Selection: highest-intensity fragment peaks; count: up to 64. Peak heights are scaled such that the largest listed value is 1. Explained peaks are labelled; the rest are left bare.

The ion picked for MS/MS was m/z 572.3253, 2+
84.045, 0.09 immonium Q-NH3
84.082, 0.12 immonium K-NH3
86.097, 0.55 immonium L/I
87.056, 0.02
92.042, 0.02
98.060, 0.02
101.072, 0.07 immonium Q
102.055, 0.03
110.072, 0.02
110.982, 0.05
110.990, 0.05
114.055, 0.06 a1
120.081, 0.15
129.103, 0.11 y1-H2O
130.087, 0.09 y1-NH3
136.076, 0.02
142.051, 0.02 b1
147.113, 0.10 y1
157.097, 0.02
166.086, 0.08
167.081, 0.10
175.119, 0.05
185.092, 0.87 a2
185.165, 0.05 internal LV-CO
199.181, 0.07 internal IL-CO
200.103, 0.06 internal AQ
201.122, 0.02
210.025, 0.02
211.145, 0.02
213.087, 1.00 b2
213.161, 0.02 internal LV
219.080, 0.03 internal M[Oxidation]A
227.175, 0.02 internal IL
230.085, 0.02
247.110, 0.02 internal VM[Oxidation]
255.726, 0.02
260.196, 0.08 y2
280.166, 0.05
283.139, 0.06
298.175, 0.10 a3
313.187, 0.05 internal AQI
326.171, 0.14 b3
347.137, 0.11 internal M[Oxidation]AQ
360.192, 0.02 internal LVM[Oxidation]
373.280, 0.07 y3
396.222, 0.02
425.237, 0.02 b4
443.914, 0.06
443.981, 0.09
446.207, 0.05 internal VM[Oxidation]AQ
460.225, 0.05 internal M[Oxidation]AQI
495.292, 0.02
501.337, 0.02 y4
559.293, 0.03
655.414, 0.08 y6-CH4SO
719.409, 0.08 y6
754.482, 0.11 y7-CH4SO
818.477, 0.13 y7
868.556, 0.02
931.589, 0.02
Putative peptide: [Delta:H(2)C(2)]-DALVM[Oxidation]AQILK
Probability: 0.85
Alternative assignments: anything else (0.15)
Mods: an acetaldehyde adduct on the N-terminus and oxidation on M5 | Theoretical neutral mass: 1142.6369 Da | Explained intensity: 80% | Backbone bonds with an ion: 8 of 9 | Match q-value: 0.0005 | Protein match: Transcription initiation factor TFIID subunit 9B (TAF9B, Q9HBM6) | Residues: 15-24 | Protein's organism: Homo sapiens | Observed mass: 1142.636 Da | Order not fixed by the main ion series: M5-A6

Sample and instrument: Material from Homo sapiens was analysed. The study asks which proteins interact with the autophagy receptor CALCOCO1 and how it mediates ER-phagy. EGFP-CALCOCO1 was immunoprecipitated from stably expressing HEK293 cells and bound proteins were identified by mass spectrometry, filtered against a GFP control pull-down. Conditions of this sample: strain: Flp-In T-REx HEK293; material: cell lysate; genotype: stable expression of EGFP-CALCOCO1; treatment: bait: EGFP-CALCOCO1; extract: GFP immunoprecipitate. Cleavage enzyme: trypsin. Acquisition details: instrument Q Exactive, fragmentation HCD.